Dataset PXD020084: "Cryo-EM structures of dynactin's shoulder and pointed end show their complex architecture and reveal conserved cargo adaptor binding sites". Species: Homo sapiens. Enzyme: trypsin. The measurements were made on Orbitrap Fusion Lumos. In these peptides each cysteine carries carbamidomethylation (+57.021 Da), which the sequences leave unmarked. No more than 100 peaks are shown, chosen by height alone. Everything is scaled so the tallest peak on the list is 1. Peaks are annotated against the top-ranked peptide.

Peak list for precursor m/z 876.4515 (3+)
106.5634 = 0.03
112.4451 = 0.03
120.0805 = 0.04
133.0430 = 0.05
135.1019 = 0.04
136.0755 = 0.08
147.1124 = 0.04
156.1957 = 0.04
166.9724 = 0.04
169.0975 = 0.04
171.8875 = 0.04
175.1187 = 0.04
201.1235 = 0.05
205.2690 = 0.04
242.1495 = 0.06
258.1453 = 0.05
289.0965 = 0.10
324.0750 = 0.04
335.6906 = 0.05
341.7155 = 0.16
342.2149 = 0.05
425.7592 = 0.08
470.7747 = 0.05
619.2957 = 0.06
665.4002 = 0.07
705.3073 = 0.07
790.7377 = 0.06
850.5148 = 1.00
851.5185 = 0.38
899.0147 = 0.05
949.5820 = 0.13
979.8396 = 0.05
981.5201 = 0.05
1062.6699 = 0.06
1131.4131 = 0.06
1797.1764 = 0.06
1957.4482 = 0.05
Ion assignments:
- y1 +R, 175.12
- y6++, 341.72
- y8 +PA, 850.51
- y8++, 425.76
- y9 +V, 949.58
- y10 +L, 1062.67
- b6, 705.31
- y6-NH3, 665.40
- internal PA, 169.10
- internal SL, 201.12
- internal QL, 242.15
- internal GSI, 258.15
- internal CQ, 289.10
- imm(C(cam)), 133.04
- y6++ isotope, 342.21
- y8 isotope, 851.52
Peptide candidates:
1. LACCSLDGSISLCQLVPAPPTVLR [0.90]
Theoretical neutral mass: 2626.3281 Da | Error: +1.7 ppm | Matched intensity: 70% | Bonds covered: 6 of 23 | Observed mass: 2626.333 Da | Stretches of unproven order: L1-L6, D7-Q14, P17-A18, P19-L23